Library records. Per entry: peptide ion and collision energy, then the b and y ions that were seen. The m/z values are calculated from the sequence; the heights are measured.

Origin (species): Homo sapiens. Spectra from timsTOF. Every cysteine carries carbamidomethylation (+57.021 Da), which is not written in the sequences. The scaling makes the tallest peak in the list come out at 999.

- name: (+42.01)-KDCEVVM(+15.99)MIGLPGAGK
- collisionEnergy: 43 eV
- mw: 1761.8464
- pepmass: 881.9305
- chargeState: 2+
429.246	999 y5
599.351	827 y7
712.435	491 y8
843.476	370 y9
920.385	517 b7
1164.510	715 b9
END

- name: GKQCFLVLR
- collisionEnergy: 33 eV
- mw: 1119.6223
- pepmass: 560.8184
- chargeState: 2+
175.119	268 y1
288.203	490 y2
387.271	550 y3
474.213	550 b4
500.355	738 y4
621.281	530 b5
647.424	617 y5
807.455	684 y6
833.434	382 b7
935.513	999 y7
END

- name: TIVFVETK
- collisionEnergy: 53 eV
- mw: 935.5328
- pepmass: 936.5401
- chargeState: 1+
248.160	227 y2
314.207	759 b3
377.203	413 y3
461.276	114 b4
476.271	526 y4
560.344	431 b5
623.340	383 y5
722.408	568 y6
790.435	999 b7
END

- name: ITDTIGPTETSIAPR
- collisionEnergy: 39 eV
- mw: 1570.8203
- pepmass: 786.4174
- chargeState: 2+
215.139	625 b2
272.172	741 y2
330.166	406 b3
343.209	838 y3
431.214	528 b4
544.298	593 b5
644.373	490 y6
773.415	290 y7
971.516	999 y9
1028.537	522 y10
1141.621	799 y11
1242.669	64 y12
1357.696	232 y13
END

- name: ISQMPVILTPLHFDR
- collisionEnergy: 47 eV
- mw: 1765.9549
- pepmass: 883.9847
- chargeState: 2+
437.214	630 y3
460.222	495 b4
574.273	792 y4
656.344	288 b6
687.357	486 y5
769.428	999 b7
784.410	513 y6
885.458	441 y7
998.542	972 y8
1111.626	414 y9
1210.694	81 y10
1307.747	486 y11
1438.787	180 y12
END